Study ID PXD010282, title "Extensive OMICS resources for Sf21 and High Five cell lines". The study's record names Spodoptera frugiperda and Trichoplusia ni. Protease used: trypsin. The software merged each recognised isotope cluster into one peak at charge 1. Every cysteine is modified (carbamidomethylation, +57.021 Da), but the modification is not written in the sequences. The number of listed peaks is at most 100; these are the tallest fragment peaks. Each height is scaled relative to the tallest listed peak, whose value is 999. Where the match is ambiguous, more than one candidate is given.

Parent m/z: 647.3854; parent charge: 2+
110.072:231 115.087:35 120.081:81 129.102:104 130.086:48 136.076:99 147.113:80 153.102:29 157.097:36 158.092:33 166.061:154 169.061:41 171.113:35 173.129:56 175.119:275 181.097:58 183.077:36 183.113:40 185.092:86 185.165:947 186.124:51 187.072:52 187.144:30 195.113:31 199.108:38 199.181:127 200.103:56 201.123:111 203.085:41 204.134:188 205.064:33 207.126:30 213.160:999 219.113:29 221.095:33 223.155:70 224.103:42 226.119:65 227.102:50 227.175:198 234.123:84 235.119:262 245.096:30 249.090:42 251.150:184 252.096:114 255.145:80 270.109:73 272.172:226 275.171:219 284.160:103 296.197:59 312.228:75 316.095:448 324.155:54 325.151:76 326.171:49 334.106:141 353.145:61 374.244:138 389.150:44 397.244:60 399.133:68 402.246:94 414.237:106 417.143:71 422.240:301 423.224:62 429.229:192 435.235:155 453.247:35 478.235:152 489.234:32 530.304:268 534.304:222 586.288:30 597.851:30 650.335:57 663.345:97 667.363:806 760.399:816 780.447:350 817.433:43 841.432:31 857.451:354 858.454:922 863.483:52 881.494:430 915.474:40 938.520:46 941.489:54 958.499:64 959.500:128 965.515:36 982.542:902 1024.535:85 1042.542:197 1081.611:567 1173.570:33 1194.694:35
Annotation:
175.119	y1
402.246	y3
530.304	y4
667.363	y5
780.447	y6
881.494	y7
982.542	y8
1081.611	y9
1194.694	y10
597.851	y10^2
213.160	b2
312.228	b3
158.092	y1-NH3
650.335	y5-NH3
863.483	y7-H2O
965.515	y8-NH3
185.165	a2
173.129	VT-CO internal
183.113	VT-H2O internal
201.123	VT internal
223.155	LH-CO internal
251.150	LH internal
453.247	TTLH internal
110.072	Imm-H
Match: VLVTTLHQNLR (confidence 99%)
Modifications: none
Calculated monoisotopic mass: 1292.7565 Da
Precursor mass error: -0.2 ppm
Share of listed intensity explained: 44%
Measured neutral mass: 1292.756 Da